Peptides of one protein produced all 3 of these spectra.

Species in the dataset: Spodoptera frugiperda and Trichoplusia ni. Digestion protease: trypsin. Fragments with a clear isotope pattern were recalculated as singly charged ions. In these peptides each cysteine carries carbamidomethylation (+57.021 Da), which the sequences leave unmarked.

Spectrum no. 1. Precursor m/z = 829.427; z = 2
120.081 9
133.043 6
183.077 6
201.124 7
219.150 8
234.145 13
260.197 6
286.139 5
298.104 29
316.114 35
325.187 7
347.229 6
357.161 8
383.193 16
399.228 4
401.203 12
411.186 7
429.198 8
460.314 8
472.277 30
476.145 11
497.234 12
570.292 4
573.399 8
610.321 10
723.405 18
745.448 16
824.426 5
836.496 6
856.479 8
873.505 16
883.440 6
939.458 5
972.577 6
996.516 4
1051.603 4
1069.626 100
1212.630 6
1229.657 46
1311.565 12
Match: EADICPVQGDILISK (very strong, 99%)
Ion assignments: 133.043 immonium C(cam), 183.077 b2-H2O+, 201.124 internal-IS, 234.145 y2+, 286.139 internal-GDI, 298.104 b3-H2O+, 316.114 b3+, 325.187 internal-PVQ, 347.229 y3+, 357.161 internal-CPV, 401.203 a4+, 411.186 b4-H2O+, 429.198 b4+, 460.314 y4+, 497.234 internal-PVQGD, 573.399 y5+, 610.321 internal-PVQGDI, 745.448 y7+, 856.479 y8-NH3+, 873.505 y8+, 972.577 y9+, 1069.626 y10+, 1212.630 y11-NH3+, 1229.657 y11+

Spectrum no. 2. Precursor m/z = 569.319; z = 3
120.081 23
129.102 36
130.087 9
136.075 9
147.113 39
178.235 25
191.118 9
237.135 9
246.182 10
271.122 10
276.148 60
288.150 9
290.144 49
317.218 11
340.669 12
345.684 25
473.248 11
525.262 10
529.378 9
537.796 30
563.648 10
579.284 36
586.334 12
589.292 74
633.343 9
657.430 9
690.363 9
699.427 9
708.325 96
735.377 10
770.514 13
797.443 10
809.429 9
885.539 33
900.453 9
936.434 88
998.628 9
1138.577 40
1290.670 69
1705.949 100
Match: MRPGHELDLQLVAVK (very strong, 99%)
Ion assignments: 129.102 y1-H2O+, 130.087 y1-NH3+, 147.113 y1+, 246.182 y2+, 271.122 b2-NH3+, 288.150 b2+, 290.144 b5++, 317.218 y3+, 525.262 b9++, 529.378 y5+, 563.648 p-NH3+++, 579.284 b5+, 589.292 b10++, 657.430 y6+, 708.325 b6+, 770.514 y7+, 885.539 y8+, 936.434 b8+, 998.628 y9+, 1290.670 b11+, 1705.949 p+

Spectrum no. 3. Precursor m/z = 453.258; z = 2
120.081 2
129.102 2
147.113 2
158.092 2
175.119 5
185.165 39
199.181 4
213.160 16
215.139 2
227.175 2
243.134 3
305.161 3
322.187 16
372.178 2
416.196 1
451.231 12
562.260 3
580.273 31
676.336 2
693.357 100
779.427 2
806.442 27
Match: VLLEEFR (very strong, 99%)
Ion assignments: 120.081 immonium F, 158.092 y1-NH3+, 175.119 y1+, 185.165 a2+, 199.181 internal-LL-CO, 213.160 b2+, 215.139 internal-LE-CO, 227.175 internal-LL, 243.134 internal-LE, 305.161 y2-NH3+, 322.187 y2+, 372.178 internal-LEE, 451.231 y3+, 562.260 y4-H2O+, 580.273 y4+, 676.336 y5-NH3+, 693.357 y5+, 806.442 y6+

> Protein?
DNA-directed RNA polymerases I and III subunit RPAC1 (LOC113504882, A0A7E5WSQ2, Trichoplusia ni).

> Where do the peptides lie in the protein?
VLLEEFR (10-16), EADICPVQGDILISK (178-192), MRPGHELDLQLVAVK (193-207).

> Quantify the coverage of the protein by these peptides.
Coverage by residue: 37 of 332 (11%).